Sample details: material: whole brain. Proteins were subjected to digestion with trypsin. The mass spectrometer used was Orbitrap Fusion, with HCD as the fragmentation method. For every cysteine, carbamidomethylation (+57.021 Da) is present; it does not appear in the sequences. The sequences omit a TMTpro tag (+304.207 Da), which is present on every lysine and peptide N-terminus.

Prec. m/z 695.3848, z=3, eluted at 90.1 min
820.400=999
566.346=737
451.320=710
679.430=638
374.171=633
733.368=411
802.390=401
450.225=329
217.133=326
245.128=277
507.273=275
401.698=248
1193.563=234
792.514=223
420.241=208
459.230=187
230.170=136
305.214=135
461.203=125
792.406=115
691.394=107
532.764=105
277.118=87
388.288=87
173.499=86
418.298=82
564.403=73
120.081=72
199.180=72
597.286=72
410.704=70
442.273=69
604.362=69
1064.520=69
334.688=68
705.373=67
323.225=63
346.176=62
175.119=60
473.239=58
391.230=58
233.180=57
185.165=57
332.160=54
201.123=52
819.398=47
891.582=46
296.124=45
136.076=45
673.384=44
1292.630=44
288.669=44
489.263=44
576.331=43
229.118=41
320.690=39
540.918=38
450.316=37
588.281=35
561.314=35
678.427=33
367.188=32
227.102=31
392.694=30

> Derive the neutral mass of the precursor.
Neutral mass = 3 × (m/z − 1.00728) = 2083.133 Da.

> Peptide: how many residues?
Length: 13 residues.

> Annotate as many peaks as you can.
820.400: b5 | 566.346: y2 | 451.320: y1 | 679.430: y3 | 374.171: internal PFE | 733.368: b4 | 802.390: b5-H2O | 217.133: internal PF-CO | 245.128: internal PF | 507.273: b2 | 1193.563: b8 | 792.514: y4 | 420.241: b1 | 305.214: intact tag | 461.203: internal ESPF | 792.406: a5 | 277.118: internal FE | 120.081: immonium F | 1064.520: b7 | 705.373: a4 | 473.239: internal PFEV | 332.160: internal SPF | 201.123: internal EV-CO | 891.582: y5 | 1292.630: b9 | 489.263: b2-H2O | 576.331: a3 | 229.118: internal EV | 227.102: internal PE

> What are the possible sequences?
  DSPESPFEVIIDK [99%]

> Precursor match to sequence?
Calculated m/z 695.3851 implies an error of -0.4 ppm.